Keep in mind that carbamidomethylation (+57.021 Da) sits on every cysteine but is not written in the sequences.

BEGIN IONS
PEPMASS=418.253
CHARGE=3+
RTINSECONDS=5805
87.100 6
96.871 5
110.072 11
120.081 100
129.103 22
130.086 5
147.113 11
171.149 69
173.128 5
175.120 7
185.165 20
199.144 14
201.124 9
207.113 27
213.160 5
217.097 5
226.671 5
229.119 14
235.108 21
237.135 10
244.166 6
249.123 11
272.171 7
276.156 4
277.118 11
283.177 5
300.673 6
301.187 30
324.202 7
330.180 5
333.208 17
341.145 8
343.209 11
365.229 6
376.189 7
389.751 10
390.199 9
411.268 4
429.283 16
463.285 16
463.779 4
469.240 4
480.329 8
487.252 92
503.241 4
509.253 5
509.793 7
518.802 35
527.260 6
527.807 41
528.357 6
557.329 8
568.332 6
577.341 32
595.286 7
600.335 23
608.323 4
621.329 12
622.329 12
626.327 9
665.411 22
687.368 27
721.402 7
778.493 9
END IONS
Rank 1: VVEFLHVKPGK, 99%
PTMs: none | Formula: C60H97N15O14 | Monoisotopic mass: 1251.7339 Da | Matched intensity: 57% | Backbone bonds with an ion: 9 of 10 | Neutral mass: 1251.737 Da
Peaks accounted for:
147.113,y1
301.187,y3
429.283,y4
528.357,y5
665.411,y6
333.208,y6++
778.493,y7
389.751,y7++
463.285,y8++
527.807,y9++
577.341,y10++
199.144,b2
129.103,y1-H2O
130.086,y1-NH3
283.177,y3-H2O
518.802,y9-H2O++
568.332,y10-H2O++
171.149,a2
201.124,int VE-CO
229.119,int VE
237.135,int HV
249.123,int EF-CO
277.118,int EF
365.229,int HVK
376.189,int VEF
527.260,int EFLH
110.072,imm(H)
120.081,imm(F)

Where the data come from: The sample: organism: Synechococcus; treatment: cyanophage infection. The proteins were cleaved with trypsin. Instrument used: Q Exactive. Fragmentation used: HCD.